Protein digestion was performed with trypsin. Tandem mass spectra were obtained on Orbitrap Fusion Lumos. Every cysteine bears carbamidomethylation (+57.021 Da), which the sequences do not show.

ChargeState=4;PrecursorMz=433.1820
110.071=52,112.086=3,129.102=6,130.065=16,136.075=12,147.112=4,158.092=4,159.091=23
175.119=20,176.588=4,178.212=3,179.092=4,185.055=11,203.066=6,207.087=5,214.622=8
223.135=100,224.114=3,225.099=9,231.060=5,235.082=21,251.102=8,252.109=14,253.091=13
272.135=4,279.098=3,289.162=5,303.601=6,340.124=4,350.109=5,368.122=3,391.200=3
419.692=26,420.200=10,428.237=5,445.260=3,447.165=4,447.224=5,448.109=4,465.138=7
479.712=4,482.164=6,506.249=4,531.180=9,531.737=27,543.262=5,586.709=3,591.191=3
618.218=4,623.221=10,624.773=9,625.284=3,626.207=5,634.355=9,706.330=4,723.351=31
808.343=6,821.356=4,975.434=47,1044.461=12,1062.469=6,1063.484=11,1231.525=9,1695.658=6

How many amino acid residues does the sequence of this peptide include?
13 amino acid residues.

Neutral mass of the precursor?
1728.699 Da, calculated as (m/z − 1.00728) × 4.

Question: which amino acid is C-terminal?
Arginine, i.e. R.

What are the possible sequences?
NHDDWSHDYDNRR (near certain)

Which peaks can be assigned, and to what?
y3++ 223.135
imm. H 110.071
y7 975.434
y5 723.351
y8++ 531.737
y6++ 419.692
imm. W 159.091
b2-NH3 235.082
y1 175.119
b2 252.109
int(HD) 253.091
imm. Y 136.075
y8-H2O 1044.461
y9-NH3 1231.525
y9++ 624.773
int(HDYD) 531.180
int(SH) 225.099
y3-NH3++ 214.622
int(DY-CO) 251.102
b4-NH3 465.138
int(DD-CO) 203.066
y12++ 808.343
b4 482.164
y8 1062.469
int(DD) 231.060
y4-NH3 543.262
y3-NH3 428.237
b3-NH3 350.109
int(SH-H2O) 207.087
y6-NH3 821.356
y1-NH3 158.092
y5-NH3 706.330
y7-NH3++ 479.712
y4-NH3++ 272.135
int(SHD) 340.124
imm. R-NH3 112.086
a2 224.114
y3 445.260
int(DY) 279.098